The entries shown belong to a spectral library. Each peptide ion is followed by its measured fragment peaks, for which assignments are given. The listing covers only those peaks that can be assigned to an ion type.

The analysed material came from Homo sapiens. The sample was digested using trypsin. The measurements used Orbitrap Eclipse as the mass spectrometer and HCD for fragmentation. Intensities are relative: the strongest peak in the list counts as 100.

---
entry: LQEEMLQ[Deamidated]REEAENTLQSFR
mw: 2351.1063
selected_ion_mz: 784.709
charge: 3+
mz: [120.080, 175.118, 225.122, 242.149, 409.219, 537.276, 650.364, 740.355, 778.706, 779.033, 865.444, 926.952, 991.461, 1046.987, 1047.478, 1055.990]
intensity: [40, 27, 22, 39, 20, 25, 22, 15, 30, 56, 17, 17, 23, 13, 23, 100]
ion: ["Imm-F", "y1", "b2-NH3", "b2", "y3", "y4", "y5", "y12++", "parent-H2O+++", "parent-NH3+++", "y7", "y15++", "y16++", "y17-H2O++", "y17-NH3++", "y17++"]
P(correct): 0.90